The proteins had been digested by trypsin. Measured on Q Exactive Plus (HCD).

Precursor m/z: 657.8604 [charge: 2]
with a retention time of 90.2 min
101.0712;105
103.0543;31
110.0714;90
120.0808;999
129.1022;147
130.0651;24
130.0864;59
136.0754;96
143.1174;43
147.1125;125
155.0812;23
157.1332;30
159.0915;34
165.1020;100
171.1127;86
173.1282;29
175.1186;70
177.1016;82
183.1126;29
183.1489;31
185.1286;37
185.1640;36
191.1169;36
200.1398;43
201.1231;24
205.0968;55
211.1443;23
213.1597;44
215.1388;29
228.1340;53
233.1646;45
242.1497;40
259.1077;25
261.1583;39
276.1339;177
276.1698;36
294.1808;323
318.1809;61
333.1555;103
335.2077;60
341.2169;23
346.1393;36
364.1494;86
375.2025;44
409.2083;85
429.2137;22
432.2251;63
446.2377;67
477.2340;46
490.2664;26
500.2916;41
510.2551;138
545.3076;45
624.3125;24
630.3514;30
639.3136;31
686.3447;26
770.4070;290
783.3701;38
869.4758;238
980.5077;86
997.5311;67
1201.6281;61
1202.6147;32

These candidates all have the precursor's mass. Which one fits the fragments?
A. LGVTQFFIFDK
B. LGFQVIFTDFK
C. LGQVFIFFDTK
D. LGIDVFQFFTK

Option B: LGFQVIFTDFK. Matching b and y ions: 4 for A, 12 for B, 6 for C and 4 for D.

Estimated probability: 99%
Annotation: y1 147.11 | y2 294.18 | y3 409.21 | y4 510.26 | y6 770.41 | y7 869.48 | y8 997.53 | y10 1201.63 | b2 171.11 | b3 318.18 | b4 446.24 | b5 545.31 | y1-H2O 129.10 | y1-NH3 130.09 | y2-H2O 276.17 | y5-H2O 639.31 | y8-NH3 980.51 | y8-H2O++ 490.27 | b4-NH3 429.21 | a2 143.12 | int. GF-CO 177.10 | int. VI-CO 185.16 | int. QV-CO 200.14 | int. GF 205.10 | int. VI 213.16 | int. QV 228.13 | int. IF-CO 233.16 | int. IF 261.16 | int. FQ 276.13 | int. GFQ 333.16 | int. QVI 341.22 | int. FTD-H2O 346.14 | int. FTD 364.15 | int. FQV 375.20 | int. GFQV 432.23 | int. IFTD 477.23 | Imm-Q 101.07 | Imm-F 120.08